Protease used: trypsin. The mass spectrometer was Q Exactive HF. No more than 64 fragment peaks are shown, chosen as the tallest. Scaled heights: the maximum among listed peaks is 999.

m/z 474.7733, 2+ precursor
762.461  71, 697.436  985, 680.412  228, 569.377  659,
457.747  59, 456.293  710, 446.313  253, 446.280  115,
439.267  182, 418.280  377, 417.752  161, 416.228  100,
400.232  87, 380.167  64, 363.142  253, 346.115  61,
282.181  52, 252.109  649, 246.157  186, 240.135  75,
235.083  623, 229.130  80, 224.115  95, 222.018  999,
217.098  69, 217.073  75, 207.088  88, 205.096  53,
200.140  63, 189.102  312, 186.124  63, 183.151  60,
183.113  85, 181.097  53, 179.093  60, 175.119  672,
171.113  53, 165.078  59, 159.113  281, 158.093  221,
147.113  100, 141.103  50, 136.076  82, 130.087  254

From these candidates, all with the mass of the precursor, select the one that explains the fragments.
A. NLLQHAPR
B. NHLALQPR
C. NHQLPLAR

(C)
How many b and y ions match? 2 for A, 5 for B and 8 for C.

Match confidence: 0.99
Labelled peaks: [(158.093, "y1-NH3"), (175.119, "y1"), (224.115, "a2"), (229.130, "y2-NH3"), (235.083, "b2-NH3"), (246.157, "y2"), (252.109, "b2"), (282.181, "internal PLA"), (363.142, "b3-NH3"), (380.167, "b3"), (417.752, "y7++"), (439.267, "y4-NH3"), (456.293, "y4"), (569.377, "y5"), (680.412, "y6-NH3"), (697.436, "y6")]